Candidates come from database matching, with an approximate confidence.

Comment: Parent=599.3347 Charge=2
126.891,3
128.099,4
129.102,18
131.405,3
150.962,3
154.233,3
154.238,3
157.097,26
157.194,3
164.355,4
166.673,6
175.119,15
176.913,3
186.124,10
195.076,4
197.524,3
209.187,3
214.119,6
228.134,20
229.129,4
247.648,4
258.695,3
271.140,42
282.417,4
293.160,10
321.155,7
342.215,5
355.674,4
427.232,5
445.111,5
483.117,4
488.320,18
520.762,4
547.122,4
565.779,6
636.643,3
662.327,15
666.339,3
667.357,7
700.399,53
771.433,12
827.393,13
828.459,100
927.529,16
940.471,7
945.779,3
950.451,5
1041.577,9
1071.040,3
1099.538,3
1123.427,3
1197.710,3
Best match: (+43.01)-LNVGAPDVTLR (99%)
Modifications: carbamylation on the N-terminus; Theoretical neutral mass: 1196.6513 Da; Precursor mass error: +2.9 ppm; Explained intensity: 67%; Backbone bonds with an ion: 7 of 10; Observed mass: 1196.655 Da; Residues the ladder does not order: P6-D7, V8-L10
Assignments:
m/z 129.10: a1
m/z 157.10: b1
m/z 175.12: y1
m/z 186.12: internal NV-CO
m/z 214.12: internal NV
m/z 228.13: internal VGA
m/z 271.14: b2
m/z 342.22: a3
m/z 427.23: b4
m/z 488.32: y4
m/z 700.40: y6
m/z 771.43: y7
m/z 828.46: y8
m/z 927.53: y9
m/z 1041.58: y10

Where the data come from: Sample species: Homo sapiens. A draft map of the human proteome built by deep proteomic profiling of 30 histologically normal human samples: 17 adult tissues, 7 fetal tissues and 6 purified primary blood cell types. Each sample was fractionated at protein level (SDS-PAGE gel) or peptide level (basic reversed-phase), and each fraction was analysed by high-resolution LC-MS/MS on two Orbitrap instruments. Sample details: clinical group: histologically normal; time: adult; material: esophagus; extract: basic reversed-phase peptide fractionation; method: basic reversed-phase fractionation, LTQ Orbitrap Velos; fraction: 12. Digest: trypsin. Fragmentation used: HCD.